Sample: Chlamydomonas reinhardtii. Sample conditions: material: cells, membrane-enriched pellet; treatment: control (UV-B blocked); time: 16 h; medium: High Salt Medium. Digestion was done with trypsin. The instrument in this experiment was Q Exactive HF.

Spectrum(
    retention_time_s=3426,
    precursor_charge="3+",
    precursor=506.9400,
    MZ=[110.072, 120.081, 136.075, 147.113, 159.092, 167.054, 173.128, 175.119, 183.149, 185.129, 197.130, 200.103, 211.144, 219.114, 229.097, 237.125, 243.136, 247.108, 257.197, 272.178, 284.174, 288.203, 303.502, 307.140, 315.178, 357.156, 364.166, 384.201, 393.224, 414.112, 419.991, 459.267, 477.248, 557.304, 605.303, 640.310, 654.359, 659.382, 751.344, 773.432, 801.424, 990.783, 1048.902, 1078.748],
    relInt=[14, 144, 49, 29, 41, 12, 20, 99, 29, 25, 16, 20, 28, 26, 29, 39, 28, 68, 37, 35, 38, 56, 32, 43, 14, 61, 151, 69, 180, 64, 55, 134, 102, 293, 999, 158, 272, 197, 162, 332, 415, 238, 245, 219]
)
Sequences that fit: {"RLATDPFLPDAFR": "99%"}
Molecular formula: C70H107N19O19; Explained intensity: 53%; Cleavages seen: 6 of 12; Protein's organism: Chlamydomonas reinhardtii
Fragment ions: 120.081 Imm-F; 175.119 y(1); 183.149 internal-LP-CO; 185.129 internal-LA; 211.144 internal-LP; 219.114 internal-AF; 393.224 y(3); 557.304 b(5); 605.303 y(5); 654.359 b(6); 773.432 a(7); 801.424 b(7)